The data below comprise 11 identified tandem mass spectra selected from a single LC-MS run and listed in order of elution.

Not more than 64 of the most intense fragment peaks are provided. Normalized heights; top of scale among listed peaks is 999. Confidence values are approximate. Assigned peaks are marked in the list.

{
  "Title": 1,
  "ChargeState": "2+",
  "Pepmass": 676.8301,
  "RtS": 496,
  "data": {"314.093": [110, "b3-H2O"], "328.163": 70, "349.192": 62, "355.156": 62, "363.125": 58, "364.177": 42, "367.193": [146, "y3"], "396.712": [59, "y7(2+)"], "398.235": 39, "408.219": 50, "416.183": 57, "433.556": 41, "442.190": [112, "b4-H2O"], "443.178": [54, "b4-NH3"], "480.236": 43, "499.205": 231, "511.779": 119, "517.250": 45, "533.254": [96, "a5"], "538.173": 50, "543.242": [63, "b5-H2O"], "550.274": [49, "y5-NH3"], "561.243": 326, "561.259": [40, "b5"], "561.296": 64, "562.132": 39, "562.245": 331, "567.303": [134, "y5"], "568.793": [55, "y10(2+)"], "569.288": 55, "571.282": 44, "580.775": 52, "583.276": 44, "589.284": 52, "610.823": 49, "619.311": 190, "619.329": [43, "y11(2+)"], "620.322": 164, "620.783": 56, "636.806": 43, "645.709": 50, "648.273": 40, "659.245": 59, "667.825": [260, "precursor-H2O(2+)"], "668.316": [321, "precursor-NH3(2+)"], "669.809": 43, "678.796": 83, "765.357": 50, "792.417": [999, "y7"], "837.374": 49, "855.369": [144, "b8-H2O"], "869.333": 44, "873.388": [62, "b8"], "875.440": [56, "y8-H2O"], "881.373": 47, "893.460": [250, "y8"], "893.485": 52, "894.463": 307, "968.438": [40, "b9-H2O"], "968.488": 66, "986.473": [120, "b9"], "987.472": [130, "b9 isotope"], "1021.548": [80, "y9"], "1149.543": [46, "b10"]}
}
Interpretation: DTDKTPQSIYGK (0.99)
Molecular formula: C58H93N15O22
Theoretical neutral mass: 1351.6620 Da
Bonds covered: 9 of 11

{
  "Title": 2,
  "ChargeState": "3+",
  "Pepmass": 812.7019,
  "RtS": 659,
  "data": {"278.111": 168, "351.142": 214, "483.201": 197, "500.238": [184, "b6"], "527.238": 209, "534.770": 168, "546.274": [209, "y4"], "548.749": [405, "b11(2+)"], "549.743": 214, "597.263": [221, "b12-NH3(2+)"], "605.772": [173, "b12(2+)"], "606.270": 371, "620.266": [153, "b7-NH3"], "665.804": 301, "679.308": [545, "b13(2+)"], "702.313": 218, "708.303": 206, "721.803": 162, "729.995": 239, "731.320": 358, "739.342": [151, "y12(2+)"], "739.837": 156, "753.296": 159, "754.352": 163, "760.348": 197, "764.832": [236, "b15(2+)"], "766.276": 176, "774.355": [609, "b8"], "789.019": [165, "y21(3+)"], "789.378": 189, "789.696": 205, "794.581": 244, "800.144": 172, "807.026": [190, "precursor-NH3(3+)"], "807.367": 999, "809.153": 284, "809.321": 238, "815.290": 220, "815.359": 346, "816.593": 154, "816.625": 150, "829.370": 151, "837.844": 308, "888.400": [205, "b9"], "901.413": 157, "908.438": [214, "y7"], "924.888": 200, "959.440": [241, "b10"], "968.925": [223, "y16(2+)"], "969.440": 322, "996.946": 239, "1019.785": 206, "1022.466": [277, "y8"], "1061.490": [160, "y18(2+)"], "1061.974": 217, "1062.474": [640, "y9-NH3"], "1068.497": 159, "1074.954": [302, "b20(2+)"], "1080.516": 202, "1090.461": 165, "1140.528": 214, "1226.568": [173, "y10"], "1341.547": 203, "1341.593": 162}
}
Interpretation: ASGVGQHHNAHNFGNQSFEELR (0.90)
Molecular formula: C103H150N36O34
Theoretical neutral mass: 2435.1115 Da
Bonds covered: 13 of 21

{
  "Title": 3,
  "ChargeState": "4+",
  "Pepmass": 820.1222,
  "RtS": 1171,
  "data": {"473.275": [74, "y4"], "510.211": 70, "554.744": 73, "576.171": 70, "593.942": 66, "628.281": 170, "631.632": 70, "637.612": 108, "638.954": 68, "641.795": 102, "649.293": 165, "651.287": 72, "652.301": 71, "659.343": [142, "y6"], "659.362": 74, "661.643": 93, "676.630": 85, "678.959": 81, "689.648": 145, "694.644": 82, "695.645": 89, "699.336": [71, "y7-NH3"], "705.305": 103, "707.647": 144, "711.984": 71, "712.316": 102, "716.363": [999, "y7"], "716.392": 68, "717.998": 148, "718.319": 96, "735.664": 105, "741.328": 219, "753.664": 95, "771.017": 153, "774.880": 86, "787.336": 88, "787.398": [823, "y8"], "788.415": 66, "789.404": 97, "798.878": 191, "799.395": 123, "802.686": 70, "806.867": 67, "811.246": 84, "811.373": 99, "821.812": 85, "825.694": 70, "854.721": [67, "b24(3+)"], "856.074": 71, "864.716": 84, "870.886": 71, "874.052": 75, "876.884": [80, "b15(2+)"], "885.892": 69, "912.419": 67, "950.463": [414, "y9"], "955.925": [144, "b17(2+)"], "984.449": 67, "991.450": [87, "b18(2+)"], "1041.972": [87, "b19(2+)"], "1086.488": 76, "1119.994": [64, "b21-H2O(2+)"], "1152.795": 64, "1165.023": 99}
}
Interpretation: ERDQSETGLHKPC[Carbamidomethyl]DVSAATSSAYAGGEGIQR (0.90)
Molecular formula: C133H213N43O52S
Theoretical neutral mass: 3276.5065 Da
Bonds covered: 9 of 30

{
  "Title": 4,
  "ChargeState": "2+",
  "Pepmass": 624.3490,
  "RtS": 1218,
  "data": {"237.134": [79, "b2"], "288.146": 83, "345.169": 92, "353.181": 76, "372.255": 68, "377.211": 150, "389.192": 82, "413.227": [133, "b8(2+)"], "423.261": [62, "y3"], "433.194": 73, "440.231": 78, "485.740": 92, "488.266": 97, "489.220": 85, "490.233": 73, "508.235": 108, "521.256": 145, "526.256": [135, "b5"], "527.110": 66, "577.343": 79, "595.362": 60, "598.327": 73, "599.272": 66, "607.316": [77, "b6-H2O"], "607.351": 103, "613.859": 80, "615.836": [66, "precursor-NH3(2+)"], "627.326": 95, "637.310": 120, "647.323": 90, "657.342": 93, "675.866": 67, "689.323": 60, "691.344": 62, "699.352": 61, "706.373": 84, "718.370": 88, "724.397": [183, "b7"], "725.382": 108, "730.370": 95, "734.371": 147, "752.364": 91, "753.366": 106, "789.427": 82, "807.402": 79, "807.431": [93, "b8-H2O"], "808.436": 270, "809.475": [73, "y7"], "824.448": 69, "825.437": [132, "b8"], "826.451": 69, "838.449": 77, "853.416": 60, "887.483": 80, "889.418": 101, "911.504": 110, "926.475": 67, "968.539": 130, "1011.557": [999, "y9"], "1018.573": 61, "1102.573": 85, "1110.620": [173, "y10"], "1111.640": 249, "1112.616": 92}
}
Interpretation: HVTTSVVTYLK (0.99)
Molecular formula: C57H94N14O17
Theoretical neutral mass: 1246.6921 Da
Bonds covered: 6 of 10

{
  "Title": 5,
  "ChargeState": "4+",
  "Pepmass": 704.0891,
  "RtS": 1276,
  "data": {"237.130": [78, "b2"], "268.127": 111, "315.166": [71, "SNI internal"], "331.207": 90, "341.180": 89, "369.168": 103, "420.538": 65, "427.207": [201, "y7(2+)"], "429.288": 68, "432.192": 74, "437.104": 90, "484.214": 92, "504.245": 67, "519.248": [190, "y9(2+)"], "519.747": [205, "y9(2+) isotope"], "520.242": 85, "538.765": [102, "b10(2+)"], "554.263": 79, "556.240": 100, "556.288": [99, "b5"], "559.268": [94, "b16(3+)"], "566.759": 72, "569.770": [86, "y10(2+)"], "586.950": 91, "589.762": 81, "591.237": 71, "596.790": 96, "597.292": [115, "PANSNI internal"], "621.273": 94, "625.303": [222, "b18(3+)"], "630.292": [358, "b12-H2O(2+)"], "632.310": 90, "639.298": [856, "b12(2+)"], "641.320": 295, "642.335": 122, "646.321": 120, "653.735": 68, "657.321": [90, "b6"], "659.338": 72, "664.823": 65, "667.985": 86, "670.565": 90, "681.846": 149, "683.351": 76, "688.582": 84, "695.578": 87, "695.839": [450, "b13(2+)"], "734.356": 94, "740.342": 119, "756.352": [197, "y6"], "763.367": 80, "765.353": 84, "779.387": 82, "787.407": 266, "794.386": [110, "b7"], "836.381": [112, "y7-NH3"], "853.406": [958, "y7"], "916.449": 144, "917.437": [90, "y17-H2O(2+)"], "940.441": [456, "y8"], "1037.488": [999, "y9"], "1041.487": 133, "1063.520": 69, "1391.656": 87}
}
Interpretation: VHFTATHPANSNIPSTTPSPDSELHR (0.90)
Molecular formula: C121H185N37O41
Theoretical neutral mass: 2812.3529 Da
Bonds covered: 12 of 25

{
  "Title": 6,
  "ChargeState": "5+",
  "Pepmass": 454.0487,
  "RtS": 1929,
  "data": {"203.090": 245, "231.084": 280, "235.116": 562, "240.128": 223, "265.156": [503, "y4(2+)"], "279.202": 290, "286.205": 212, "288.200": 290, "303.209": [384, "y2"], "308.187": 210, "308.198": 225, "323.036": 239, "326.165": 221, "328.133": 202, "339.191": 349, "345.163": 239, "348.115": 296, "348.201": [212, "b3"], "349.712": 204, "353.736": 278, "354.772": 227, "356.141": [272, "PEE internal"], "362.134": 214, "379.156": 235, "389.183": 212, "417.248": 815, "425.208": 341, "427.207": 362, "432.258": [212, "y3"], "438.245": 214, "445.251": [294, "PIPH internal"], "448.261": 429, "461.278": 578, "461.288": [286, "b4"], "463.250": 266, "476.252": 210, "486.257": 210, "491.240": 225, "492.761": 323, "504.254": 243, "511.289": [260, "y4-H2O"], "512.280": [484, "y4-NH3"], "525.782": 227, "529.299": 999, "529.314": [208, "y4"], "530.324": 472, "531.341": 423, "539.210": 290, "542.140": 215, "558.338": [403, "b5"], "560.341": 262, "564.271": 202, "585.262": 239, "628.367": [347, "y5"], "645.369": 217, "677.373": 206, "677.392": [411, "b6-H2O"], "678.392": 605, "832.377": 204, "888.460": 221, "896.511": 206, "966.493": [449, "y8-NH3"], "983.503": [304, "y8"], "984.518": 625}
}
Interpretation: HIPIPHIPQIHPEEVPEKR (0.90)
Molecular formula: C104H164N30O27
Theoretical neutral mass: 2265.2382 Da
Bonds covered: 8 of 18

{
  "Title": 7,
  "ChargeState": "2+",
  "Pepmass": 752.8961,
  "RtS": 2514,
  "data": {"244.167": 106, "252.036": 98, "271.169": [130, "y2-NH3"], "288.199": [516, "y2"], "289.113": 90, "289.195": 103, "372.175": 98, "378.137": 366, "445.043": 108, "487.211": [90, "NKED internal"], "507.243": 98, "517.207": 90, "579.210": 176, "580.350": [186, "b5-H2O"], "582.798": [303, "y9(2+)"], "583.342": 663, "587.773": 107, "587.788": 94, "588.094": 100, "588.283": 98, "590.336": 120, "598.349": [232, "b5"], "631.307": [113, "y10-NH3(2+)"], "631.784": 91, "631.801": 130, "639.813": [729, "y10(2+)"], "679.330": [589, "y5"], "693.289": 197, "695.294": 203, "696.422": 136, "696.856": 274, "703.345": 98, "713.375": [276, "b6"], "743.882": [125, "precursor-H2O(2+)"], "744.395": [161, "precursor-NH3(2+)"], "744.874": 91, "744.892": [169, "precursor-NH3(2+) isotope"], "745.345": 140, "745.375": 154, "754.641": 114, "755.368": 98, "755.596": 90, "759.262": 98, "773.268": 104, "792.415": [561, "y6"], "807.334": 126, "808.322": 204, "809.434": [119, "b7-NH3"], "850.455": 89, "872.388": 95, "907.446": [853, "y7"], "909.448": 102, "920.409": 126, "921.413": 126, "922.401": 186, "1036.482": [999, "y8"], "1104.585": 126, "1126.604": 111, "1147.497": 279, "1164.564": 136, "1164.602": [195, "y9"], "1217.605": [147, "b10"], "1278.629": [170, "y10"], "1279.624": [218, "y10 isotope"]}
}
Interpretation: LINKEDIFEDLR (0.99)
Molecular formula: C67H109N17O22
Theoretical neutral mass: 1503.7933 Da
Bonds covered: 7 of 11

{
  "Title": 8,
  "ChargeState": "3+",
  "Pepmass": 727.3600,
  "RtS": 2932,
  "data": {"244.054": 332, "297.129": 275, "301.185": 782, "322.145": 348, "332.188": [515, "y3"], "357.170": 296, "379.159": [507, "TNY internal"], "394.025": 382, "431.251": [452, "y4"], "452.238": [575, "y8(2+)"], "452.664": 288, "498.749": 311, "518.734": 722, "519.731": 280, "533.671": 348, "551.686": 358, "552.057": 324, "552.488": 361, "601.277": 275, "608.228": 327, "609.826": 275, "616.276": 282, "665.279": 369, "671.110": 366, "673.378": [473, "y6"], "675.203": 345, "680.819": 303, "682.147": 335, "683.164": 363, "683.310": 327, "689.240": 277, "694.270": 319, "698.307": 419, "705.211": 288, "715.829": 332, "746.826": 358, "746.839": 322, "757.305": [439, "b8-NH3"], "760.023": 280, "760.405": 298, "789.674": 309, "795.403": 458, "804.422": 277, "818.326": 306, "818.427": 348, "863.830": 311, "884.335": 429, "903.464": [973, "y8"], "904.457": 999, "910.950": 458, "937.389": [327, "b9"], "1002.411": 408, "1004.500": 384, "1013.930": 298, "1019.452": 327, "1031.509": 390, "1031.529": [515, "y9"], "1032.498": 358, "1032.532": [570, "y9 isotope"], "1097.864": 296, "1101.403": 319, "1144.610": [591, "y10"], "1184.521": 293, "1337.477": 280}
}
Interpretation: TQGGSQTNYVLQTEELVANK (0.90)
Molecular formula: C92H150N26O35
Theoretical neutral mass: 2179.0757 Da
Bonds covered: 7 of 19

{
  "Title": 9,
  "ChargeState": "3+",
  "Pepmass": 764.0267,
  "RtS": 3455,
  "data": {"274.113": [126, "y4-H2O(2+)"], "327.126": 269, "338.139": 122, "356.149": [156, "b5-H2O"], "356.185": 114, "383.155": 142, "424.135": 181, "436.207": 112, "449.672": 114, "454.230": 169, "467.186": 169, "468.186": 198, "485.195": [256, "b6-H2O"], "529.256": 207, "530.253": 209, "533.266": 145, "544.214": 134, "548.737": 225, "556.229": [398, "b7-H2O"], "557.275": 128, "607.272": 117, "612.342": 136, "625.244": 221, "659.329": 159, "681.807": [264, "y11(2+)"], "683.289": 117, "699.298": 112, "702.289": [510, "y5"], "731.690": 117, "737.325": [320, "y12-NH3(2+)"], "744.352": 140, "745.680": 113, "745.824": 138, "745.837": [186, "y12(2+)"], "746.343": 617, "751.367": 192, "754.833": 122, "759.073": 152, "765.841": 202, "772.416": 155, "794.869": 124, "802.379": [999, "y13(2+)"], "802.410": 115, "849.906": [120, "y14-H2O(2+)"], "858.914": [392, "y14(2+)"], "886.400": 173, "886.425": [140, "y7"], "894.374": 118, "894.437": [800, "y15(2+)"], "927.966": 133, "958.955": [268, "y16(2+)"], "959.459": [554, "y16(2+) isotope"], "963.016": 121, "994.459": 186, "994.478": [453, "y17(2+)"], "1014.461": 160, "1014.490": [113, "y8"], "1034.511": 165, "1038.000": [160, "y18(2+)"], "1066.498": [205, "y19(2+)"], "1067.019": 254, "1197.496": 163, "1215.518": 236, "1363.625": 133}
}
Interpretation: GTGSAEALLQNAYQAIHNEM[Oxidation]R (0.99)
Molecular formula: C95H152N30O34S
Theoretical neutral mass: 2289.0808 Da
Bonds covered: 12 of 20

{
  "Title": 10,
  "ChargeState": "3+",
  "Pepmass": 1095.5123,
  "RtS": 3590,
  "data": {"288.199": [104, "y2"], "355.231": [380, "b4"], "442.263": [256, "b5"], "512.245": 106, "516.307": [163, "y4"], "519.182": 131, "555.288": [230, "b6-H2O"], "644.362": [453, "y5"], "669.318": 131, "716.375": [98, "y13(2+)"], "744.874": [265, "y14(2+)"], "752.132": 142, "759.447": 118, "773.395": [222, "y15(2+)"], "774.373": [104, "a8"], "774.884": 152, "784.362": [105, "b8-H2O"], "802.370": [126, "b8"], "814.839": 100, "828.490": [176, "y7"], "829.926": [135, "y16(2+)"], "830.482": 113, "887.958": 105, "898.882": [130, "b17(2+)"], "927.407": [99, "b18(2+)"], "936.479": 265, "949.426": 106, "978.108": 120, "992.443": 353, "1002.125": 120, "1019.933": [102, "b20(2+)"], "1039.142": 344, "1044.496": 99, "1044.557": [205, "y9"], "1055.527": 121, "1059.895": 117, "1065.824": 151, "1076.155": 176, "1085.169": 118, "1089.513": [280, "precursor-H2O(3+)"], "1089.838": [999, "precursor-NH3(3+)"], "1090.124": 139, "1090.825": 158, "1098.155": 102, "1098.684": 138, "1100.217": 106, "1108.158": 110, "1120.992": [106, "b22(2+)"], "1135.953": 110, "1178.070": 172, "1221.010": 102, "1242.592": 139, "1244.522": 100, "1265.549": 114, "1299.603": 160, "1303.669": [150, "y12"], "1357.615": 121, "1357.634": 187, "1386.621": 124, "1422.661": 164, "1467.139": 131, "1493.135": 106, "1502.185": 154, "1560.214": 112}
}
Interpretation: AVLASMDNENMHTPDIGGQGTTSEAIQDIIR (0.90)
Molecular formula: C135H222N40O51S2
Theoretical neutral mass: 3283.5449 Da
Bonds covered: 14 of 30

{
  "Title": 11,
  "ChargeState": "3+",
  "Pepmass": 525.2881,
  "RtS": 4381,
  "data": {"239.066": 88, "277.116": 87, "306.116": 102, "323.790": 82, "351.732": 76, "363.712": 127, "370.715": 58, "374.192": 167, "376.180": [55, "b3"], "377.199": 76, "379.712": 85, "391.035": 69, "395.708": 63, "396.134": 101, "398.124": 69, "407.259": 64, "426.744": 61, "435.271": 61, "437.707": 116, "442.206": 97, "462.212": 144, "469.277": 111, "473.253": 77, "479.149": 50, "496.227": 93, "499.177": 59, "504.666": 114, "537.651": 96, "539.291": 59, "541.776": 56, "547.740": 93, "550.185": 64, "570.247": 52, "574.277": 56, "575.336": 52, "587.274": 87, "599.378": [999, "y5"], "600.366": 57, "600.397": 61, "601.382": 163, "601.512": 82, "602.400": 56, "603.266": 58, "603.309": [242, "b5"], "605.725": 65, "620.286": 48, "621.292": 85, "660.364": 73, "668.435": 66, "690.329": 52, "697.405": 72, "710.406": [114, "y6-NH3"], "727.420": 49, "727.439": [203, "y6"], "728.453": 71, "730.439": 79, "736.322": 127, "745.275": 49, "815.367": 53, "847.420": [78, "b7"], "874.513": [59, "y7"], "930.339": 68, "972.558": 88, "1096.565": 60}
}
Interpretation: VFEINPFQPLITR (0.90)
Molecular formula: C75H116N18O19
Theoretical neutral mass: 1572.8664 Da
Bonds covered: 5 of 12

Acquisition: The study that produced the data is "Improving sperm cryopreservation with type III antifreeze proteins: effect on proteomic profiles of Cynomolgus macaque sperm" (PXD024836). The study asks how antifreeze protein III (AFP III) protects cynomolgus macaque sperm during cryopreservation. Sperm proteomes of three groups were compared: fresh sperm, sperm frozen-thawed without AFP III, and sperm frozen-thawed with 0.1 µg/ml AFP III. Conditions of this sample: organism: Macaca fascicularis; material: sperm. The proteins underwent trypsin digestion. Acquisition instrument: timsTOF Pro.